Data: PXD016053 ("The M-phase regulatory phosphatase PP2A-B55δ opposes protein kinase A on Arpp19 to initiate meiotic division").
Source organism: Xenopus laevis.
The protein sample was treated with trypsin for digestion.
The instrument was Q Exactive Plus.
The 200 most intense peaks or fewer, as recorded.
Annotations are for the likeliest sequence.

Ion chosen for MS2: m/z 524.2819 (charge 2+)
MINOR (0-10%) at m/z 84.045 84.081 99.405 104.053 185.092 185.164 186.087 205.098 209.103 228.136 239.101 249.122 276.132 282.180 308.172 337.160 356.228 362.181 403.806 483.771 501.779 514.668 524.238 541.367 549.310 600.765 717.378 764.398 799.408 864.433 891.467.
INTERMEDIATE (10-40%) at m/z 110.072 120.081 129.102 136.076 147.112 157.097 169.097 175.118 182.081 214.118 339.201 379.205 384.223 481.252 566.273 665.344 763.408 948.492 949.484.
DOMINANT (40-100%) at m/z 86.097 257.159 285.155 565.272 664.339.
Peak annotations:
- 175.12: y1 +R
- 379.21: y3 +FG
- 565.27: y5 +GE
- 664.34: y6 +V
- 763.41: y7 +V
- 891.47: y9 +GA
- 948.49: y10 +G
- 157.10: b2 +VG
- 214.12: b3 +G
- 285.16: b4 +A
- 384.22: b5 +V
- 362.18: y3-NH3
- 129.10: a2
- 257.16: a4
- 356.23: a5
- 186.09: internal GGA
- 205.10: internal FG
- 228.14: internal GAV
- 84.05: immonium E-H2O
- 120.08: immonium F
- 566.27: y5 13C
- 665.34: y6 13C
Top candidate: VGGAVVGEFGR
Posterior probability: 0.99
PTMs: none
Mass error: -1.6 ppm
Cleavages seen: 8 of 10
Residues the ladder does not order: G7-E8, F9-G10